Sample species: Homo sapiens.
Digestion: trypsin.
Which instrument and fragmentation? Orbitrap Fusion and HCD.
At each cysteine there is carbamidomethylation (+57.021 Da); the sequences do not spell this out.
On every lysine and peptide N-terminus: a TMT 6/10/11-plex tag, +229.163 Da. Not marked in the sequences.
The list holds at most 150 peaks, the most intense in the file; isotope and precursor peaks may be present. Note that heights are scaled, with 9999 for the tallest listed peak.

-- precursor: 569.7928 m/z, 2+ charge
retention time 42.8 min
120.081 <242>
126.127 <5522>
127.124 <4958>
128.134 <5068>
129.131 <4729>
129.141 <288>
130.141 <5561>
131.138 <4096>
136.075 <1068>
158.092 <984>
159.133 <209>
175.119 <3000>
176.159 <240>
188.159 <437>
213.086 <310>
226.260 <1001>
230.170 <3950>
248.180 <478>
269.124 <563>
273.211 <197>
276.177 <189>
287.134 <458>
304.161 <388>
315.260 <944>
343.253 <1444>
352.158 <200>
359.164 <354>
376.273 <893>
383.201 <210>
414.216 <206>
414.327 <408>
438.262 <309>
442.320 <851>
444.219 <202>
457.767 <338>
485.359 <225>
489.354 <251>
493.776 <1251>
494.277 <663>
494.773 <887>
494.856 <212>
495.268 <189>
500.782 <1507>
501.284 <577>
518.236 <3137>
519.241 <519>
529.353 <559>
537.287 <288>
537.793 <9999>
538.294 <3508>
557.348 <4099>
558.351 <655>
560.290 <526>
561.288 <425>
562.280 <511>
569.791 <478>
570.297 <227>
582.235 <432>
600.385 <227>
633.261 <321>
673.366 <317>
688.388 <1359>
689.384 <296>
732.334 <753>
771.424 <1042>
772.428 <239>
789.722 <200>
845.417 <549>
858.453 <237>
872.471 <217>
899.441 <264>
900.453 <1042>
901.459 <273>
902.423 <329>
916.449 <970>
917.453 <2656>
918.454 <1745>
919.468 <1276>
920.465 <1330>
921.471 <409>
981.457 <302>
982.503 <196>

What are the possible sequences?
LVDMM[Oxidation]ER [95%]

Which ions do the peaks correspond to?
y1 = 175.119, y2 = 304.161, y4 = 582.235, b1 = 343.253, b2 = 442.320, b3 = 557.348, b4 = 688.388, y1-NH3 = 158.092, y2-NH3 = 287.134, y4-CH4SO = 518.236, y5-CH4SO = 633.261, y6-CH4SO = 732.334, b5-CH4SO = 771.424, a1 = 315.260, a2 = 414.327, a3 = 529.353, parent-CH4SO++ = 537.793, parent++ = 569.791, whole tag = 230.170, reporter = 126.127, reporter = 127.124, reporter = 128.134, reporter = 129.131, reporter = 129.141, reporter = 130.141, reporter = 131.138, y4-CH4SO isotope = 519.241, parent-CH4SO++ isotope = 538.294, b3 isotope = 558.351, parent++ isotope = 570.297, b5-CH4SO isotope = 772.428

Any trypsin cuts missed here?
Count: 0.